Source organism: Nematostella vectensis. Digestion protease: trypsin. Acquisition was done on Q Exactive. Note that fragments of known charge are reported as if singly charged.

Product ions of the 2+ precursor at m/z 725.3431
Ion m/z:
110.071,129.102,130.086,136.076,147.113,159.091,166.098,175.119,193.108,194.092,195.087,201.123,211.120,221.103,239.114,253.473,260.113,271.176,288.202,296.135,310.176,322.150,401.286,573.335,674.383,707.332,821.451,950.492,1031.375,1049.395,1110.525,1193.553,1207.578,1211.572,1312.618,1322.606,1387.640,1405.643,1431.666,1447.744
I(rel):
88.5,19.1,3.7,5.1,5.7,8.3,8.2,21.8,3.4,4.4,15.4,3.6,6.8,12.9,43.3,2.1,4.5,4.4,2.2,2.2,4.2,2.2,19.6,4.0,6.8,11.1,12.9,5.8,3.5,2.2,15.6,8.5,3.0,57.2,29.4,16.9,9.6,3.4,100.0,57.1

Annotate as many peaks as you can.
175.119 -> y1, 288.202 -> y2, 401.286 -> y3, 573.335 -> y5, 674.383 -> y6, 821.451 -> y7, 950.492 -> y8, 1110.525 -> y9, 1211.572 -> y10, 1312.618 -> y11, 239.114 -> b2, 1049.395 -> b9, 271.176 -> y2-NH3, 1193.553 -> y10-H2O, 221.103 -> b2-H2O, 322.150 -> b3-H2O, 211.120 -> a2, 110.071 -> imm. H

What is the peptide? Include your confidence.
HTTC[+57.0215]EFTGDILR
Match confidence: firm

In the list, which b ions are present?
b2 and b9.

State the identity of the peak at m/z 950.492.
Peak at m/z 950.492, assigned y8: the last 8 residues (EFTGDILR), charge 1+.

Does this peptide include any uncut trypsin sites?
No.

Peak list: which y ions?
y1, y2, y3, y5, y6, y7, y8, y9, y10 and y11.